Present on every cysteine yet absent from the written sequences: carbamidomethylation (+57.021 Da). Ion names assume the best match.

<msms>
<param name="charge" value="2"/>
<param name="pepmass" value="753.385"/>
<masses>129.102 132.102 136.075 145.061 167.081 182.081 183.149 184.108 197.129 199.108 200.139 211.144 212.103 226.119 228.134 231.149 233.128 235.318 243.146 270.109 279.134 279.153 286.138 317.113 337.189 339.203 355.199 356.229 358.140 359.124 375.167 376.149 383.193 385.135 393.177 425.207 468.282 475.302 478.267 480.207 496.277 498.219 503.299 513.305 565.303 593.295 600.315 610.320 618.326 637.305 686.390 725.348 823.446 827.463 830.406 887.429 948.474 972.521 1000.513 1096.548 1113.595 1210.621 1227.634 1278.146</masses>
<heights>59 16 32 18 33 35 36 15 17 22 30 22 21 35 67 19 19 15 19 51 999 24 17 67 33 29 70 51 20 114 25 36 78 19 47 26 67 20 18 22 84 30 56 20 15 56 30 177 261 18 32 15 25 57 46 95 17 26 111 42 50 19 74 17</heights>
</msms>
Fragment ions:
m/z 182.081: y(1)
m/z 279.134: y(2)
m/z 393.177: y(3)
m/z 243.146: b(2)
m/z 356.229: b(3)
m/z 503.299: b(4)
m/z 618.326: b(5)
m/z 830.406: b(7)
m/z 887.429: b(8)
m/z 1000.513: b(9)
m/z 1113.595: b(10)
m/z 1227.634: b(11)
m/z 375.167: y(3)-H2O
m/z 376.149: y(3)-NH3
m/z 226.119: b(2)-NH3
m/z 339.203: b(3)-NH3
m/z 600.315: b(5)-H2O
m/z 1210.621: b(11)-NH3
m/z 475.302: a(4)
m/z 972.521: a(9)
m/z 184.108: NP-CO internal
m/z 200.139: NI-CO internal
m/z 212.103: NP internal
m/z 228.134: NI internal
m/z 270.109: PN(+0.98)G internal
m/z 286.138: N(+0.98)GI internal
m/z 383.193: PN(+0.98)GI internal
m/z 385.135: DPN(+0.98)G internal
m/z 496.277: PN(+0.98)GIL internal
m/z 610.320: PN(+0.98)GILN internal
m/z 136.075: Y immonium
Match: KNIFDPN(+0.98)GILNPY
Posterior probability: 0.98
PTMs: deamidation on N7; Chemical formula: C70H104N16O21; Monoisotopic mass: 1504.7562 Da

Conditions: Organism: Caenorhabditis elegans. The sample: strain: syp-4::ha(ie29); gfp::cosa-1(meIs8); genotype: HA-tagged SYP-4, GFP-tagged COSA-1; material: meiotic nuclei from germline; time: young adult (48 hours after L1); medium: peptone-enriched nematode growth medium with E. coli OP50; treatment: bait: anti-HA antibody (SYP-4::HA); extract: anti-HA immunoprecipitation, in-gel digestion. Protease: chymotrypsin.